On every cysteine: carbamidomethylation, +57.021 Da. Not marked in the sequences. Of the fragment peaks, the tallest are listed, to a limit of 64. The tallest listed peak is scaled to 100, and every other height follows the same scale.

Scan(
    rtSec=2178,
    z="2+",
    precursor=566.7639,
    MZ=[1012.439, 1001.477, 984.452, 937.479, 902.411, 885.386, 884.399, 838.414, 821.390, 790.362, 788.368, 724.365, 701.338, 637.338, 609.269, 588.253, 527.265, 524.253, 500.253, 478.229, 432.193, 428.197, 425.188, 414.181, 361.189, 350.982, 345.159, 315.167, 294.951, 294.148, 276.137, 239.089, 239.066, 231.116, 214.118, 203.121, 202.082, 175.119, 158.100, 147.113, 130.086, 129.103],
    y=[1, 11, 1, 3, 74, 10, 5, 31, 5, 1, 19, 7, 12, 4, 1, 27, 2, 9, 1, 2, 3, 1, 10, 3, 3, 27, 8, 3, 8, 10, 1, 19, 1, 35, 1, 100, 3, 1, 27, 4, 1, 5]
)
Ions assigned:
y1 +K	147.11
y2 +M(+15.99)	294.15
y3 +M	425.19
y4 +Y	588.25
y5 +L	701.34
y6 +S	788.37
y7 +N	902.41
y8 +V	1001.48
b2 +MV	231.12
b3 +N	345.16
b4 +S	432.19
y1-H2O	129.10
y1-NH3	130.09
y2-H2O	276.14
y3-CH4SO	361.19
y4-CH4SO	524.25
y5-CH4SO	637.34
y6-CH4SO	724.37
y7-CH4SO	838.41
y7-H2O	884.40
y7-NH3	885.39
y8-CH4SO	937.48
y8-NH3	984.45
b4-H2O	414.18
b5-H2O	527.27
a2	203.12
NS internal	202.08
VN internal	214.12
NSL internal	315.17
NSLY internal	478.23
What it could be:
* MVNSLYMM(+15.99)K (confidence 99%)
Error: +0.5 ppm; Matched intensity: 81%; Source protein: Conserved oligomeric Golgi complex subunit 6 (COG6, Q9Y2V7); Species: Homo sapiens; Neutral mass: 1131.513 Da; Residues whose order the peaks leave open: none

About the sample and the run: The sample was sourced from Homo sapiens. Method used for fragmentation: HCD.